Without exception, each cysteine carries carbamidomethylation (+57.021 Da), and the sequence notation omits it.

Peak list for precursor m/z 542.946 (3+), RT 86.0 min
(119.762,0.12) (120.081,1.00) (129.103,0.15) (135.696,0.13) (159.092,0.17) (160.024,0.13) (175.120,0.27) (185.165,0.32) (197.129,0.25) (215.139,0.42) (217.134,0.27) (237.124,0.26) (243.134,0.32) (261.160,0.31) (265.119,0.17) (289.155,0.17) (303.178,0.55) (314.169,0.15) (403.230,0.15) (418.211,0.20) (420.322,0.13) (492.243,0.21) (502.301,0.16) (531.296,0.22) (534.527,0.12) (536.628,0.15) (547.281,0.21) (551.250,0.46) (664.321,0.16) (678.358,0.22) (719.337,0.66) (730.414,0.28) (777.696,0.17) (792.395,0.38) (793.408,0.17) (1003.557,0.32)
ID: TYINPFVNFLDQR
Certainty: confident
Mods: none; Formula: C76H111N19O21; Matched intensity: 47%; Source protein: Protein transport protein Sec24A (Sec24a, Q3U2P1); Location: 433-445; Protein's organism: Mus musculus; Precursor neutral mass: 1625.816 Da
What each peak is:
175.120 y1
303.178 y2
418.211 y3
531.296 y4
678.358 y5
792.395 y6
265.119 b2
492.243 b4
719.337 b6-NH3
237.124 a2
261.160 internal-FL
120.081 imm. F

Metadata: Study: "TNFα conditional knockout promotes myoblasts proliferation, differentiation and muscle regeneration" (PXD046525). The sample was obtained from Mus musculus. The study asks how loss of TNFα in muscle affects myoblast differentiation and which proteins in the TNFα pathway change. Primary myoblasts from floxed control and TNFα conditional knockout mice were differentiated for 2 days, and their nuclear and cytoplasmic proteins were profiled separately. Experimental condition: material: primary myoblasts; genotype: floxed control (Tnf flox); time: 2 days differentiation; extract: cytoplasmic protein fraction. Protein digestion was performed with trypsin. Fragment spectra were generated by HCD and measured on Orbitrap Exploris 480.